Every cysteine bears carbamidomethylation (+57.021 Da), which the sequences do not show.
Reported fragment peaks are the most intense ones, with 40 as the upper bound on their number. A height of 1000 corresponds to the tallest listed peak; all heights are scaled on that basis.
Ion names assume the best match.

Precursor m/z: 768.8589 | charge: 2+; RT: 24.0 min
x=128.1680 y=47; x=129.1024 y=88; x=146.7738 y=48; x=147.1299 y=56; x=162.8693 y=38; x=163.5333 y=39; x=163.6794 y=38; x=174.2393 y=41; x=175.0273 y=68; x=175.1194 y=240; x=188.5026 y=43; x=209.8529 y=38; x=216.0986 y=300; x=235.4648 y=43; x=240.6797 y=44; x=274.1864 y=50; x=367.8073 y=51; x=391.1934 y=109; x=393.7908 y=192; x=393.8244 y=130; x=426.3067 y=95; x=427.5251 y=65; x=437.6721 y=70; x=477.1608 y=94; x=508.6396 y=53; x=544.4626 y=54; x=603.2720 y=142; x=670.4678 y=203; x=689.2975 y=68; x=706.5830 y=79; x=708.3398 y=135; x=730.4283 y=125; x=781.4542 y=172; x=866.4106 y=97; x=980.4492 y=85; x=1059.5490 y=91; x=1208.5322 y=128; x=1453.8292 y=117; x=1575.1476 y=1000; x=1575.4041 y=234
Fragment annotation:
175.1194  y1
274.1864  y2
866.4106  y7
980.4492  y8
1208.5322  y10
216.0986  b2
Putative peptide: TNINNNNNNSYVR
Match confidence: 99%
Lower-ranked matches: none close
PTMs: none | Calculated mass: 1535.7077 Da | Error: -2.9 ppm | Backbone bonds with an ion: 6 of 12 | Protein match: Ras-associating domain-containing protein (A0A5K4FAD1) | Location: 471-483 | Measured neutral mass: 1535.703 Da | Residues whose order the peaks leave open: T1-N2, N7-Y11

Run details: Sample from Schistosoma mansoni. The peptides result from digestion with trypsin.